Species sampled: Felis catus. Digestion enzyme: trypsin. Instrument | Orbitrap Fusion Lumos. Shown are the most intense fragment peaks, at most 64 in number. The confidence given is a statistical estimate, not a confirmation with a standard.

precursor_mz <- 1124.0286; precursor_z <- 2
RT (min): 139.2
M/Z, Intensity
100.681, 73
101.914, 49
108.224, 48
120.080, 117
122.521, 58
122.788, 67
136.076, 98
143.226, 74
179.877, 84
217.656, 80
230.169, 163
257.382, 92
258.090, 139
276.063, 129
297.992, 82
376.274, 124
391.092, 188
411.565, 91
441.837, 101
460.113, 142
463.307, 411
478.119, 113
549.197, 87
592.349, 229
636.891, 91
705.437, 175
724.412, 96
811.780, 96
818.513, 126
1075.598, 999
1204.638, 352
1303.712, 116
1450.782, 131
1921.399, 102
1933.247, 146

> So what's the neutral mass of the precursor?
Result 2246.043 Da; calc: (m/z − 1.00728) × 2.

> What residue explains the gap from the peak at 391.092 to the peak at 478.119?
The residue matching the gap of 87.027 is serine (S), residue mass 87.032.

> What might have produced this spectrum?
C(cam)DDSVGYFVEPC(cam)IIESK(tmt)
ID confidence: almost certain
Alternative assignments: -

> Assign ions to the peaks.
y1 +K(tmt) (376.274), y2 +S (463.307), y3 +E (592.349), y4 +I (705.437), y5 +I (818.513), y7 +PC(cam) (1075.598), y8 +E (1204.638), y9 +V (1303.712), y10 +F (1450.782), b2 +C(cam)D (276.063), b3 +D (391.092), b4 +S (478.119), b4-H2O (460.113), internal-PC(cam) (258.090), Imm-F (120.080), Imm-Y (136.076), intact tag (230.169)

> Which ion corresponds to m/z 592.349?
Ion y3 is the peak at m/z 592.349: the last 3 residues (ESK), charge 1+.